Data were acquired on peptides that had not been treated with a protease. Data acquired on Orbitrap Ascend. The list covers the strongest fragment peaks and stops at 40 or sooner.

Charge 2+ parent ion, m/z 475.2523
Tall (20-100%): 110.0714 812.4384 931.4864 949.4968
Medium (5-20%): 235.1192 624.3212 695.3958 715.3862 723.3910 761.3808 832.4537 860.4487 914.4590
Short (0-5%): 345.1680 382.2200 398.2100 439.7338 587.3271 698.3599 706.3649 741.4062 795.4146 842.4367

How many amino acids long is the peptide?
A total of 8 residues.

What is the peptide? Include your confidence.
  HPQRQNVA - high

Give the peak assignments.
  110.0714 Imm-H
  235.1192 b2
  345.1680 b3-H2O
  382.2200 int(PQR)
  398.2100 y7-NH3++
  587.3271 y5
  624.3212 int(PQRQN)
  698.3599 y6-NH3
  715.3862 y6
  723.3910 int(PQRQNV)
  761.3808 b6
  795.4146 y7-NH3
  812.4384 y7
  832.4537 a7
  842.4367 b7-H2O
  860.4487 b7
  949.4968 parent

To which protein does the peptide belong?
Zyxin (ZYX, Q15942), residues 372 to 379.

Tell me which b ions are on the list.
b2, b6 and b7.